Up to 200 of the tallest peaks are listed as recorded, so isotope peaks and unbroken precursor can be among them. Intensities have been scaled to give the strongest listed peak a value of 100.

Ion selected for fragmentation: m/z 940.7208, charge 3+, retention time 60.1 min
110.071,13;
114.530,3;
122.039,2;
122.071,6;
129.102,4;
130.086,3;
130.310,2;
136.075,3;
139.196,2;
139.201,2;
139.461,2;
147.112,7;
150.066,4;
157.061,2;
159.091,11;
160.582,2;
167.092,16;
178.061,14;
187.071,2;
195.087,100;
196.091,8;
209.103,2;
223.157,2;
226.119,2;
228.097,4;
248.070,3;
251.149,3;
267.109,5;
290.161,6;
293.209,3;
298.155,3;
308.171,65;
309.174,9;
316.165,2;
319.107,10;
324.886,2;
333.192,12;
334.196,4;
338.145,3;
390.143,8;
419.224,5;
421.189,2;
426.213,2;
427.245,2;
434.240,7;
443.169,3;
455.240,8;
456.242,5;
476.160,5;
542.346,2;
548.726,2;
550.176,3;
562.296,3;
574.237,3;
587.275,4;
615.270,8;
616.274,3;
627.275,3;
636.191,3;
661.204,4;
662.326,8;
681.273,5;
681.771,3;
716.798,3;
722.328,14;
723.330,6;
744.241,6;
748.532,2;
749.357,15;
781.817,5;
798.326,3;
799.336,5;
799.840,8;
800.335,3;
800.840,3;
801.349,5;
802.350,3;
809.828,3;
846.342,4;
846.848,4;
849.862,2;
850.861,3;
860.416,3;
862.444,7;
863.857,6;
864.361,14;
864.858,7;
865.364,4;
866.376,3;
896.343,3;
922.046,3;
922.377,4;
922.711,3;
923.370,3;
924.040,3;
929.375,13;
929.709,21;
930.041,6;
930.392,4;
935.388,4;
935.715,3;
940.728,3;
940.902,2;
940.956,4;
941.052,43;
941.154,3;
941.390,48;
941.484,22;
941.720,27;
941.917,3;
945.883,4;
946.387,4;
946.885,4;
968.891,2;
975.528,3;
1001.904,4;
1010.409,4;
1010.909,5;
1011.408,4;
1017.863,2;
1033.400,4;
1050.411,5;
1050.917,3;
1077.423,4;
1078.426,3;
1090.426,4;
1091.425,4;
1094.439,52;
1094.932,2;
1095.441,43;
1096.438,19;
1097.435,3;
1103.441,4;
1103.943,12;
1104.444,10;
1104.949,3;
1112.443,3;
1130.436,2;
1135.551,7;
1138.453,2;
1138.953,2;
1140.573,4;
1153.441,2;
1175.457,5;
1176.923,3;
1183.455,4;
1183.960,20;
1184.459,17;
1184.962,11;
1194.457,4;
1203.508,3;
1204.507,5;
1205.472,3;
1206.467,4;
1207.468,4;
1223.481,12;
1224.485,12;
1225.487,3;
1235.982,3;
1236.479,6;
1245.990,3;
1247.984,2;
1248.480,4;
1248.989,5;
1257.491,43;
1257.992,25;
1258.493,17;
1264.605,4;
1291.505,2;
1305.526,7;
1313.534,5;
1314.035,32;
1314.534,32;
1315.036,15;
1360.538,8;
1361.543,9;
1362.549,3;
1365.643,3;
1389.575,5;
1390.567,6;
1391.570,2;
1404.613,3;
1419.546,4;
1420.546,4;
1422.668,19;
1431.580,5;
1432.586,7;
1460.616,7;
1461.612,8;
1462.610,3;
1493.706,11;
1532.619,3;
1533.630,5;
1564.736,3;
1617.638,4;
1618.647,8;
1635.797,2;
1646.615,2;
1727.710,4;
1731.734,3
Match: GHLFC[+57.0215]WEC[+57.0215]LGEAHEPC[+57.0215]DC[+57.0215]QTWK (confidence 99%)
Modifications: carbamidomethylation on C5, carbamidomethylation on C8, carbamidomethylation on C16 and carbamidomethylation on C18; Intensity explained: 46%; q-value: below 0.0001; Residues the ladder does not order: G1-H2, G10-E11, P15-D17
Interpreted peaks:
110.071,immonium H
129.102,y1-H2O
130.086,y1-NH3
147.112,y1
159.091,immonium W
167.092,a2
187.071,int GE
195.087,b2
196.091,b2+i
209.103,int AH
223.157,int HL-CO
251.149,int HL
267.109,int HE
290.161,b3-H2O
308.171,b3
309.174,b3+i
316.165,y2-NH3
333.192,y2
334.196,y2+i
338.145,int EAH
390.143,int C[+57.0215]QT
421.189,int LFC[+57.0215]
427.245,a4
434.240,y3
455.240,b4
456.242,b4+i
476.160,int C[+57.0215]WE
562.296,y4
587.275,a5
615.270,b5
616.274,b5+i
636.191,int C[+57.0215]WEC[+57.0215]
661.204,int PC[+57.0215]DC[+57.0215]Q
722.328,y5
723.330,y5+i
799.336,b13^2
799.840,b13^2+i
800.335,b13^2+2i
800.840,b13^2+3i
801.349,b6
802.350,b6+i
863.857,b14^2
930.392,b7
945.883,y15^2
946.387,y15^2+i
946.885,y15^2+2i
1010.409,y16^2
1010.909,y16^2+i
1011.408,y16^2+2i
1090.426,b8
1091.425,b8+i
1094.439,y8
1095.441,y8+i
1096.438,y8+2i
1097.435,y8+3i
1103.441,y17^2
1183.455,y18^2
1203.508,b9
1205.472,y9-H2O
1206.467,y9-H2O+i
1207.468,y9-H2O+2i
1223.481,y9
1224.485,y9+i
1225.487,y9+2i
1247.984,y19-H2O^2
1248.480,y19-H2O^2+i
1248.989,y19-H2O^2+2i
1313.534,y20^2
1360.538,y10
1361.543,y10+i
1362.549,y10+2i
1389.575,b11
1390.567,b11+i
1391.570,b11+2i
1431.580,y11
1432.586,y11+i
1460.616,b12
1461.612,b12+i
1462.610,b12+2i
1617.638,y13
1618.647,y13+i

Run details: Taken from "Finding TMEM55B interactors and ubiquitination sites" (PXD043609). Taxon: Homo sapiens. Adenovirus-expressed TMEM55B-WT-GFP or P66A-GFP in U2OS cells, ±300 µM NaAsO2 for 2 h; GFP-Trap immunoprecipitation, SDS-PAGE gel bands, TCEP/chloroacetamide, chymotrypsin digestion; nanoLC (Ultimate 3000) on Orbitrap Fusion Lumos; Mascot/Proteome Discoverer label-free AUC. These are HCD spectra acquired on Orbitrap Fusion Lumos.